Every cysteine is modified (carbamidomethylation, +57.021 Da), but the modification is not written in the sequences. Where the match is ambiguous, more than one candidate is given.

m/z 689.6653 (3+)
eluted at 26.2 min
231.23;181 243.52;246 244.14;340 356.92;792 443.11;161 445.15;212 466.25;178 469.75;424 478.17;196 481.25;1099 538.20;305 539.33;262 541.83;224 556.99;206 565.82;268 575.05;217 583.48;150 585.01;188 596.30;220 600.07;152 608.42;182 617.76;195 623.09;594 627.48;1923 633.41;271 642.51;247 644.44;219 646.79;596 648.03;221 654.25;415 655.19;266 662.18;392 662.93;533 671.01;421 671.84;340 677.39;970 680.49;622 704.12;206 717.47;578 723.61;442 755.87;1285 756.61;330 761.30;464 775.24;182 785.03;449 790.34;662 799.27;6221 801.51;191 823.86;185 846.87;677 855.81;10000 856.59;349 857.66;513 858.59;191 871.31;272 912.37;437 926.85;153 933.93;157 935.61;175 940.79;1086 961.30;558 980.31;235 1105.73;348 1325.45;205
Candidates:
1. DAGLLSM[Oxidation]ATDDPKEPTAYR (high)
Modified residues: oxidation on M7 | Elemental formula: C87H139N23O33S | Monoisotopic mass: 2065.9626 Da | Cleavages seen: 8 of 18 | Species: Trichococcus patagoniensis | Measured neutral mass: 2065.974 Da
Peak annotations: y8 2+ = 481.25, y10 2+ = 596.30, y11 2+ = 646.79, y13 2+ = 755.87, y14 2+ = 799.27, y15 2+ = 855.81, y16 2+ = 912.37, y17 2+ = 940.79, b3 = 244.14

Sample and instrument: Sample origin: Trichococcus patagoniensis. Experimental condition: strain: DSM 18806T; material: cells; treatment: growth at 0 °C; extract: French press lysate, in-gel tryptic digest; fraction: gel slice c. The peptides come from proteins digested with trypsin. Instrument: LTQ Orbitrap (fragmentation by CID). The fragment scans are low resolution (about ±0.5 m/z).